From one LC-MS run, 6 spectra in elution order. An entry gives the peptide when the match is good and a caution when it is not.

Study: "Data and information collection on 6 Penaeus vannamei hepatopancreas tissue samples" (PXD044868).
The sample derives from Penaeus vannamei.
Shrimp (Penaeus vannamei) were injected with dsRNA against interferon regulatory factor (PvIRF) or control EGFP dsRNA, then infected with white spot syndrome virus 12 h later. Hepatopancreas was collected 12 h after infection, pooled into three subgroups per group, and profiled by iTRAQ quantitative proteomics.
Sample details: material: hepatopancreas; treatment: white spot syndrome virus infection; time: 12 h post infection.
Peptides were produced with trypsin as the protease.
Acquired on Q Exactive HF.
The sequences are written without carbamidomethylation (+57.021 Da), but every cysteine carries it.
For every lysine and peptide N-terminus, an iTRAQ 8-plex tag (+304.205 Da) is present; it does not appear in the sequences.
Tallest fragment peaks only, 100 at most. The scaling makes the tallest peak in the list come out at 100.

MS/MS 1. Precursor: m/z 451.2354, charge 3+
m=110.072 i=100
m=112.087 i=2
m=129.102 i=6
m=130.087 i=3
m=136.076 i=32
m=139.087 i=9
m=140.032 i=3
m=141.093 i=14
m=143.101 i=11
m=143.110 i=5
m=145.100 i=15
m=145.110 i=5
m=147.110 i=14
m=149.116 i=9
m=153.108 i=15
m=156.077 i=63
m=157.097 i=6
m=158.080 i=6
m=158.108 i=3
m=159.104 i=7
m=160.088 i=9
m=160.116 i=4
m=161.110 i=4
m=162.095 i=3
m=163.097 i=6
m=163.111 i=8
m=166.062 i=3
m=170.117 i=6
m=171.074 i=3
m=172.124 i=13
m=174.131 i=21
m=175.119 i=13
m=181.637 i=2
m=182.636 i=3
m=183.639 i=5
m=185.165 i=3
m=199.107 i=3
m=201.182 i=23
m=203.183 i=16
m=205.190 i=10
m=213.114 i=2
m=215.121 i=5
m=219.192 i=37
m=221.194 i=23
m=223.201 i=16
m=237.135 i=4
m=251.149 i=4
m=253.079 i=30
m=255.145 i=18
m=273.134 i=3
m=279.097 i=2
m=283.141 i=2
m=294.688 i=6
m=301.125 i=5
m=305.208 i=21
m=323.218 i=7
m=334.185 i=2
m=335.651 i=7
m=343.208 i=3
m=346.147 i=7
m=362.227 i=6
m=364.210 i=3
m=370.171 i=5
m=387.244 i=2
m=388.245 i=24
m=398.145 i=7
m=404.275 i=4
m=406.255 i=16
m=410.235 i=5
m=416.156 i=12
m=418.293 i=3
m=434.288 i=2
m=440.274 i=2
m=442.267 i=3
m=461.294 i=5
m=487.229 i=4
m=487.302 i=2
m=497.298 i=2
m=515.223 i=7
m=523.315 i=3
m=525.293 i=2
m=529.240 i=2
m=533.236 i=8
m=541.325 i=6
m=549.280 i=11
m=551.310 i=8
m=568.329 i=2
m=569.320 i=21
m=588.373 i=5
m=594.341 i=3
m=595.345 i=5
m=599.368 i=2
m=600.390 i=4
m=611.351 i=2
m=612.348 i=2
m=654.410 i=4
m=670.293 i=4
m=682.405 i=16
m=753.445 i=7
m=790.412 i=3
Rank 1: TYLHYDVH, confident, 99%
Stretches of unproven order: none
Peak assignments: 110.072 imm(H); 136.076 imm(Y); 156.077 y1; 237.135 y2-H2O; 255.145 y2; 335.651 y5 2+; 370.171 y3; 406.255 b1; 410.235 b4 2+; 416.156 internal HYD; 515.223 y4-H2O; 529.240 internal LHYD; 533.236 y4; 541.325 a2; 549.280 b6 2+; 551.310 b2-H2O; 569.320 b2; 654.410 a3; 670.293 y5; 682.405 b3

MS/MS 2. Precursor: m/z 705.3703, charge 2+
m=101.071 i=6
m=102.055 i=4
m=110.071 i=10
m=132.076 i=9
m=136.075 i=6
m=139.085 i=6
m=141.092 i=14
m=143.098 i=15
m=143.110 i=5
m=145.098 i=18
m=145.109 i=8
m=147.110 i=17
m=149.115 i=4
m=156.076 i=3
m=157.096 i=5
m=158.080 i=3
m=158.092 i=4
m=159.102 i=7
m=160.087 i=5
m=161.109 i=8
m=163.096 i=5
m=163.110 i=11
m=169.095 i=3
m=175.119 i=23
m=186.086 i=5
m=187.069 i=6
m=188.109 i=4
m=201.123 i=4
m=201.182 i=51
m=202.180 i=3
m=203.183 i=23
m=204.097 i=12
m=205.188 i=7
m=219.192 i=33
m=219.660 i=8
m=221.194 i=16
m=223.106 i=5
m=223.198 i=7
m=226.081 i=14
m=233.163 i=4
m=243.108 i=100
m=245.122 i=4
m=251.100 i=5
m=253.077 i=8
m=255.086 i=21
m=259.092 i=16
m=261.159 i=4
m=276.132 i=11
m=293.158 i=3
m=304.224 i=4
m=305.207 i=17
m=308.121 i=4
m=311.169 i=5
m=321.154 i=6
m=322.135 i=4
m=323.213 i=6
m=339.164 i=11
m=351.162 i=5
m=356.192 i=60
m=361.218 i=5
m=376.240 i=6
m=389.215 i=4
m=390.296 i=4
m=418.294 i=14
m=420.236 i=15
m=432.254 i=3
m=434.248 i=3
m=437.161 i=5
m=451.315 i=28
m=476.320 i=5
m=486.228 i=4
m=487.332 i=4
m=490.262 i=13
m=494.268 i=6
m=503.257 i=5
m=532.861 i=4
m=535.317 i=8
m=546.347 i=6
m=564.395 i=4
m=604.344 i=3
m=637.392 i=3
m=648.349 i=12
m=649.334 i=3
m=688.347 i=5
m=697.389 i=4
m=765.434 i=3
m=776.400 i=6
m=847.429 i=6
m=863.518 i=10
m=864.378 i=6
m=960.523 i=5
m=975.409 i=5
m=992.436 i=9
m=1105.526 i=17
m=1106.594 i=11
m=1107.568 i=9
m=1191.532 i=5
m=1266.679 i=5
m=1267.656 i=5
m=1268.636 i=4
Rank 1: LQQMDEVSR, possible, 55%; else other, possible, 45%
Peak assignments: 101.071 imm(Q); 102.055 imm(E); 158.092 y1-NH3; 175.119 y1; 245.122 y2-NH3; 361.218 y3; 390.296 a1; 418.294 b1; 490.262 y4; 546.347 b2; 864.378 y7; 975.409 y8-NH3; 992.436 y8

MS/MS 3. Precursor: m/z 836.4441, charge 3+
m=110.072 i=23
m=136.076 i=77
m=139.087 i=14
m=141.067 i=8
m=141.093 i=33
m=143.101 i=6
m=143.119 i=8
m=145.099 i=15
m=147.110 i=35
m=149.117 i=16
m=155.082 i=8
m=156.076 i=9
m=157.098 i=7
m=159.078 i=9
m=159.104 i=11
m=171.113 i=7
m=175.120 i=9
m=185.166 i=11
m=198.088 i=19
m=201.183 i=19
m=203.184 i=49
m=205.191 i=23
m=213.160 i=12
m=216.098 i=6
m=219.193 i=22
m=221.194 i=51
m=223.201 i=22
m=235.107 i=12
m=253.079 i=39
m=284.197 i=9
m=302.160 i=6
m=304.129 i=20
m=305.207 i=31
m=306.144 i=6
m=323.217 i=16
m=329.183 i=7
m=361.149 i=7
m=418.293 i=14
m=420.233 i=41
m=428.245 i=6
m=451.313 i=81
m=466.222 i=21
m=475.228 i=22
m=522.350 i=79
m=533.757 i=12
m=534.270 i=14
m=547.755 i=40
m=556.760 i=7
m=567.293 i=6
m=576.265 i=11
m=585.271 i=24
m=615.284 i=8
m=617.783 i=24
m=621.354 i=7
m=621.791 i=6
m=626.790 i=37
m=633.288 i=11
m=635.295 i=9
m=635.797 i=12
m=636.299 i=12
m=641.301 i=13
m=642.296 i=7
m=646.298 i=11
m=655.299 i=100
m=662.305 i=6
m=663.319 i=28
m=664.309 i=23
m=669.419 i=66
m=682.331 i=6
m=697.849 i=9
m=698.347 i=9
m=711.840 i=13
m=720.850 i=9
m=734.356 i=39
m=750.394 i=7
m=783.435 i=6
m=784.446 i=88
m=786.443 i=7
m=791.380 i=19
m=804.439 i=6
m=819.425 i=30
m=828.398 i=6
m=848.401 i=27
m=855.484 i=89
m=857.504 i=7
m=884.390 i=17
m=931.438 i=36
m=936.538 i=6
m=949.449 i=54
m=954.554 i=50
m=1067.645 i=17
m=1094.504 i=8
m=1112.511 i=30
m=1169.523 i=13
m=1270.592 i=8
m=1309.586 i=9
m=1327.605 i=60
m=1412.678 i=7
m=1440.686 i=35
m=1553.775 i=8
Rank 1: DNEAGGTYGTGLIVAN[Deamidated]FAK, confident, 99%
Stretches of unproven order: N2-E3
Peak assignments: 136.076 imm(Y); 141.067 internal GT-H2O; 159.078 internal GT; 171.113 internal GL; 185.166 internal IV-CO; 198.088 internal GGT-H2O; 213.160 internal IV; 216.098 internal GGT; 284.197 internal GLI; 329.183 internal GTGL; 420.233 b1; 428.245 y5 2+; 451.313 y1; 522.350 y2; 646.298 b3-NH3; 663.319 b3; 669.419 y3; 734.356 b4; 784.446 y4; 791.380 b5; 848.401 b6; 855.484 y5; 931.438 b7-H2O; 949.449 b7; 954.554 y6; 1067.645 y7; 1094.504 b8-H2O; 1112.511 b8; 1169.523 b9; 1270.592 b10; 1309.586 b11-H2O; 1327.605 b11; 1440.686 b12; 1553.775 b13

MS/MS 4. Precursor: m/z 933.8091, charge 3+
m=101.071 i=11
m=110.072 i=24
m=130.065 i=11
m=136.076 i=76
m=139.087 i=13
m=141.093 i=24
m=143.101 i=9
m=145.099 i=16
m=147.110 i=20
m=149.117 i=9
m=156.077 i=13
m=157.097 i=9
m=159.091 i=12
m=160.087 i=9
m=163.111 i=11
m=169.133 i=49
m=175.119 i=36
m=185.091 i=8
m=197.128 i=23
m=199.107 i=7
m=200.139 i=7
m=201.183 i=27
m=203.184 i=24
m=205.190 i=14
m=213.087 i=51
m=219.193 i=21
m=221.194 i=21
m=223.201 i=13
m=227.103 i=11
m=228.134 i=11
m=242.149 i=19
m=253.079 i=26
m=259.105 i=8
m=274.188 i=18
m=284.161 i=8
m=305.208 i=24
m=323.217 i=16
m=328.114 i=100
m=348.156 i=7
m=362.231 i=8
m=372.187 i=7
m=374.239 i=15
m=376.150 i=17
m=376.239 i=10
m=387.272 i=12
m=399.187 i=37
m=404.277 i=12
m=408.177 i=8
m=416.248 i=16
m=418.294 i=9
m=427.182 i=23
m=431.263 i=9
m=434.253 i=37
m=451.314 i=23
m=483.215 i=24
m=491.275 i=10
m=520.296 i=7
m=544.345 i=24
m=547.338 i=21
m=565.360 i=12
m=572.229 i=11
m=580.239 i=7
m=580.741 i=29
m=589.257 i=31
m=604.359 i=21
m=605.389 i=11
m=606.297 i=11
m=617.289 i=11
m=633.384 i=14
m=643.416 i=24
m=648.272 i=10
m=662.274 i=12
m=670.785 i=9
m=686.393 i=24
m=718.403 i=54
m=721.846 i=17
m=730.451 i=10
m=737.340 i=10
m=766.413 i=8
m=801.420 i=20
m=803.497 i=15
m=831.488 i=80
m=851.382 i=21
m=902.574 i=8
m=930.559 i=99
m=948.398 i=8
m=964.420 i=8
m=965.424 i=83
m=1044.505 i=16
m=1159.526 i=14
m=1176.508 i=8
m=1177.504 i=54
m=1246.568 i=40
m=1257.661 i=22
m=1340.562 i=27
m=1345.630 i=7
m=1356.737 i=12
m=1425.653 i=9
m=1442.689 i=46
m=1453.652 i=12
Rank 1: EIGNLVPDDVPVSDNEDNNAIVR at M+1, confident, 99%
Stretches of unproven order: P7-D9, N15-E16, N18-A20
Peak assignments: 175.119 y1; 274.188 y2; 284.161 internal PVS; 328.114 internal PDD; 387.272 y3; 399.187 internal PVSD; 427.182 internal VPDD; 434.253 b1; 547.338 b2; 604.359 b3; 686.393 y6; 718.403 b4; 721.846 y13 2+; 801.420 y7; 803.497 a5; 831.488 b5; 930.559 b6; 1044.505 y9; 1159.526 y10; 1246.568 y11; 1257.661 b9; 1345.630 y12; 1356.737 b10; 1425.653 y13-NH3; 1442.689 y13

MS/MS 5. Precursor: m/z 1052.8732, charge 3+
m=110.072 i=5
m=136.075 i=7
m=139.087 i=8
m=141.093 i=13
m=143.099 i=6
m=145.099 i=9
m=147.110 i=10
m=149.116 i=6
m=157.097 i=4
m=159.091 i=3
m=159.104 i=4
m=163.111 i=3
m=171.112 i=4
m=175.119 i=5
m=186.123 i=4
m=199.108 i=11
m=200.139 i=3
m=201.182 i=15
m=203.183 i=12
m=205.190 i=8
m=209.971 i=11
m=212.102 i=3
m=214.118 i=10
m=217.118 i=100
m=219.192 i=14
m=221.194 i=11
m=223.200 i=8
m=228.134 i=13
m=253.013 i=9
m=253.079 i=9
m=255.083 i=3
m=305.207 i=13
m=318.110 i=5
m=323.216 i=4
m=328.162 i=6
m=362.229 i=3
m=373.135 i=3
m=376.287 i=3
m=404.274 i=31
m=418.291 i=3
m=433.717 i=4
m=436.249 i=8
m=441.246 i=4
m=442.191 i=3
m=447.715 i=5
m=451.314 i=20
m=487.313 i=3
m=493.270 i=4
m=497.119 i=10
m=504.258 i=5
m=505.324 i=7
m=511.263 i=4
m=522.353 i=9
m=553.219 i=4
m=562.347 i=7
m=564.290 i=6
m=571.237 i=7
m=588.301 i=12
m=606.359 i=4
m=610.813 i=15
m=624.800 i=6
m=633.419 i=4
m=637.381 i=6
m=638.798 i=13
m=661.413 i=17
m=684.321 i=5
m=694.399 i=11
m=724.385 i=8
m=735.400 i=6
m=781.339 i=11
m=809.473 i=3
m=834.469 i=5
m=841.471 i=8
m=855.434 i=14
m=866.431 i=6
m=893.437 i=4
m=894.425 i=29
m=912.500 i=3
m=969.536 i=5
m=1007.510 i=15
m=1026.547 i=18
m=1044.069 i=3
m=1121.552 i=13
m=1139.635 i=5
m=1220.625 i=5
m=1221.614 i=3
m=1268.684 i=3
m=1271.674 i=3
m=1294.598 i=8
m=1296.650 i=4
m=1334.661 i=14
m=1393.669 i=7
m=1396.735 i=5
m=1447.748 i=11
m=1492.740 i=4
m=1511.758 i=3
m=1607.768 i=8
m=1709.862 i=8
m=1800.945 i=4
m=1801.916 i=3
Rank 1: GSDCGIINVNIPTN[Deamidated]GAEIGGAFGGEK, probable, 90%
Stretches of unproven order: S2-D3, C4-G5, P12-T13, G15-A16, G24-E25
Peak assignments: 228.134 internal IGG; 328.162 internal NVN; 362.229 b1; 373.135 internal N[Deamidated]GAE; 441.246 internal INVN; 442.191 internal PTN[Deamidated]GA; 451.314 y1; 562.347 y2-H2O; 564.290 b3; 571.237 internal PTN[Deamidated]GAE; 637.381 y3; 694.399 y4; 781.339 b5; 841.471 y5; 855.434 y15 2+; 866.431 a6; 894.425 b6; 912.500 y6; 969.536 y7; 1007.510 b7; 1026.547 y8; 1121.552 b8; 1139.635 y9; 1220.625 b9; 1268.684 y10; 1334.661 b10; 1396.735 y12; 1447.748 b11; 1511.758 y13; 1709.862 y15

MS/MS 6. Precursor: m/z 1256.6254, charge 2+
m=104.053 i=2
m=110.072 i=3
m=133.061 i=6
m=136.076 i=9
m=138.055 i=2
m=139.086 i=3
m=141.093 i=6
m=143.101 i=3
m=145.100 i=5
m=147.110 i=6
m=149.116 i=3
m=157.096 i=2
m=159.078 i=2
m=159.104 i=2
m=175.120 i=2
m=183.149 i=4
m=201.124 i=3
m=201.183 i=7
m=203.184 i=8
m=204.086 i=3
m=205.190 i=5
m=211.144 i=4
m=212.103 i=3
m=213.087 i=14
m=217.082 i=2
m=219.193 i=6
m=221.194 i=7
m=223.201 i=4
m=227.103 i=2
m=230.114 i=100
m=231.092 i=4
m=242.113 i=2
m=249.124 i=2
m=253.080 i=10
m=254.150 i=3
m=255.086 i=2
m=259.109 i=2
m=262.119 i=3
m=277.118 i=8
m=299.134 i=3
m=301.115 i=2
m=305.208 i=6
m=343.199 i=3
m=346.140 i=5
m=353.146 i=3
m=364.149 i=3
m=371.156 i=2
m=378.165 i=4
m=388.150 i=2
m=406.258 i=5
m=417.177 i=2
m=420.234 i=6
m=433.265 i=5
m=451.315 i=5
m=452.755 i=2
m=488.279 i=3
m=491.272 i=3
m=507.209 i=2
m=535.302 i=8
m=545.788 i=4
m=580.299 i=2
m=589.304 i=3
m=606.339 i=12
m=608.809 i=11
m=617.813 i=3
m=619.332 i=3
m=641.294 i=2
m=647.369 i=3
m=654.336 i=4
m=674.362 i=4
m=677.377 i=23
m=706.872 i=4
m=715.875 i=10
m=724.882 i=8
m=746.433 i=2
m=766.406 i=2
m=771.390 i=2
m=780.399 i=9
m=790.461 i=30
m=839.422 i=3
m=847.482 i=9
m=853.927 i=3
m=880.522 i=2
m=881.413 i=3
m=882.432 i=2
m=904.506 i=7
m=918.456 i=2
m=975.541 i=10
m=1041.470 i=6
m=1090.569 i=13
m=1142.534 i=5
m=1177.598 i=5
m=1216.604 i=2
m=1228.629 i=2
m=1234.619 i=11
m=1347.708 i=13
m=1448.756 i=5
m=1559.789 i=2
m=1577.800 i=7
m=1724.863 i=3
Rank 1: TEAALGGADSGLTEFESATGIPN, confident, 99%
Stretches of unproven order: E16-G20
Peak assignments: 133.061 y1; 183.149 internal IP-CO; 211.144 internal IP; 212.103 y2-H2O; 213.087 y2-NH3; 217.082 internal ES; 230.114 y2; 249.124 internal EF-CO; 259.109 internal EF-H2O; 277.118 internal EF; 301.115 internal GGAD; 343.199 y3; 346.140 internal FES-H2O; 364.149 internal FES; 378.165 internal TEF; 406.258 b1; 507.209 internal TEFE; 535.302 b2; 606.339 b3; 677.377 b4; 790.461 b5; 847.482 b6; 904.506 b7; 975.541 b8; 1090.569 b9; 1177.598 b10; 1216.604 b11-H2O; 1234.619 b11; 1347.708 b12; 1448.756 b13; 1559.789 b14-H2O; 1577.800 b14; 1724.863 b15